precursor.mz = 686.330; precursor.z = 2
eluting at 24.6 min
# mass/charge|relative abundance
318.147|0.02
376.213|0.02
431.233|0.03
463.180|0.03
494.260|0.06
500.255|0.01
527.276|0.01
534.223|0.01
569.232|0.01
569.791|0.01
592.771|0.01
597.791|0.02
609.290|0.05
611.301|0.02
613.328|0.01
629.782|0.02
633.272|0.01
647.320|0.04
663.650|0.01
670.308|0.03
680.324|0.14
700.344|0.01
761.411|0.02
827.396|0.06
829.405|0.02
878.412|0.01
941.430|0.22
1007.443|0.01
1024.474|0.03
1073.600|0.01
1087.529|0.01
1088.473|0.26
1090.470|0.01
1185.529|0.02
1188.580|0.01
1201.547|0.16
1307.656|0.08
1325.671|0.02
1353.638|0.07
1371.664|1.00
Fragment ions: y4 494.260; y5 609.290; y6 680.324; y7 827.396; y8 941.430; y9 1088.473; y10 1201.547; y11^2 629.782; b4 431.233; b8 878.412; b9 1007.443; y9-64 1024.474; y10-17^2 592.771; y11-64^2 597.791; p 1371.664; int GLM[Oxidation] 318.147; int FADE 463.180
Match: LGLM[Oxidation]NFADEFAK 99%
Modifications: oxidation on M4; Matched intensity: 81%; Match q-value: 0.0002; Organism: Homo sapiens; Order not shown by the fragments: F10-K12

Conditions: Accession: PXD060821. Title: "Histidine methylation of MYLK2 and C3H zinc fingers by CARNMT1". Organisms in this study: Caenorhabditis elegans and Homo sapiens. Recorded for this sample: strain: Flp-In T-REx 293 (HEK293-derived). The protease here was trypsin. What were the spectra measured on? timsTOF Pro.